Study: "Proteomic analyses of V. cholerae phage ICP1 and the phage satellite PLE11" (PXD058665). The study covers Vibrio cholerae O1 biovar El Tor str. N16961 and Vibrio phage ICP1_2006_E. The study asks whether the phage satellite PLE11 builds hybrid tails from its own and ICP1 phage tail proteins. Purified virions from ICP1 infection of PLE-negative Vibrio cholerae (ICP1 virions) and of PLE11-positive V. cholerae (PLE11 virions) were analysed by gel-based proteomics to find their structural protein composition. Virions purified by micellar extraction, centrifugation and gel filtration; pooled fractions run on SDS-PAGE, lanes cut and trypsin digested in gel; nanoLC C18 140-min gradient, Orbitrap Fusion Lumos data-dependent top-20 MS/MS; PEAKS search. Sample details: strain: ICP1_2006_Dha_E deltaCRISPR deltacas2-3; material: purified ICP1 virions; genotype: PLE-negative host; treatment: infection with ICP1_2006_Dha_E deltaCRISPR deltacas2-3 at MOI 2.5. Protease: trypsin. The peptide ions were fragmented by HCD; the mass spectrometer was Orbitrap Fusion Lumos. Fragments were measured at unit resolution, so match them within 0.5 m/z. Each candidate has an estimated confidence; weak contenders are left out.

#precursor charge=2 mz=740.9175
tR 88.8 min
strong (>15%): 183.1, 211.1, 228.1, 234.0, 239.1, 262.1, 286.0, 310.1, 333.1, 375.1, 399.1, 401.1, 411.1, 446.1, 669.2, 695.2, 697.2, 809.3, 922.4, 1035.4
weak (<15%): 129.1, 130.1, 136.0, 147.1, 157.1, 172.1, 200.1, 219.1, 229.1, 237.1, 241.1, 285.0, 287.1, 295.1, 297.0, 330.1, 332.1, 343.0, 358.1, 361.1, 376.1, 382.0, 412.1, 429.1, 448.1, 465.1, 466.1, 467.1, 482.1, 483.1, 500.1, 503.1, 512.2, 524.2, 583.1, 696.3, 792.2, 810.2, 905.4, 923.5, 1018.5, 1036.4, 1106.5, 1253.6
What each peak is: 147.1 y1, 310.1 y2, 411.1 y3, 524.2 y4, 695.2 y6, 809.3 y7, 922.4 y8, 1035.4 y9, 1106.5 y10, 1253.6 y11, 228.1 b2, 375.1 b3, 446.1 b4, 129.1 y1-H2O, 792.2 y7-NH3, 905.4 y8-NH3, 1018.5 y9-NH3, 211.1 b2-NH3, 358.1 b3-NH3, 429.1 b4-NH3, 200.1 a2, 136.0 immonium Y, 376.1 b3 13C, 412.1 y3 13C, 696.3 y6 13C, 810.2 y7 13C, 923.5 y8 13C, 1036.4 y9 13C
Candidates, best first:
1) INFAIINGNLTYK, 0.99
Modifications: none
Formula: C69H109N17O19
Calculated mass: 1479.8086 Da
Matched intensity: 51%
Protein: Conserved structural protein (ORF84, F1D1A6)
Protein positions: 447-459
Order taken from the database: I1-N2, G8-N9